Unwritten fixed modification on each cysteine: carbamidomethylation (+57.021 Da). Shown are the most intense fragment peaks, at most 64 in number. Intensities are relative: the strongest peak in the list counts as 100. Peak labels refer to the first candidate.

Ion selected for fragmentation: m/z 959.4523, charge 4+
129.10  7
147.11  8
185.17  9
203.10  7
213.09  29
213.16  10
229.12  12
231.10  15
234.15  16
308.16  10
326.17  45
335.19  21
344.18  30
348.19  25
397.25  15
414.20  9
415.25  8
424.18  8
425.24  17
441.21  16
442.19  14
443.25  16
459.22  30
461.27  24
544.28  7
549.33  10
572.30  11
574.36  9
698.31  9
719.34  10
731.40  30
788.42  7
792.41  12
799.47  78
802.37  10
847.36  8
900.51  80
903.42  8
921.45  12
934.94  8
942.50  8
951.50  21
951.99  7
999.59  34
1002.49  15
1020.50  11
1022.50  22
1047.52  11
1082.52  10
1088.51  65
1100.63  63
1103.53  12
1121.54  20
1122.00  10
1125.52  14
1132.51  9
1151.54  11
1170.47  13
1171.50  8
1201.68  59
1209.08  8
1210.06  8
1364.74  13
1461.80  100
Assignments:
147.11 y1+ +K
234.15 y2+ +S
335.19 y3+ +T
549.33 y5+ +TI
792.41 y7+ +QD
921.45 y8+ +E
1022.50 y9+ +T
1151.54 y10+ +E
934.94 y17++
1209.08 y22++
1088.51 y30+++
231.10 b2+ +ET
344.18 b3+ +L
443.25 b4+ +V
572.30 b5+ +E
129.10 y1-H2O+
213.09 b2-H2O+
326.17 b3-H2O+
425.24 b4-H2O+
203.10 a2+
415.25 a4+
Peptide: ETLVEPGSFSQQN(+0.98)GEHPKPALDTGYETEQDTITSK [0.75]

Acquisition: Biological source: Homo sapiens. For digestion, trypsin was used. The peptide ions were fragmented by HCD; the mass spectrometer was Q Exactive HF.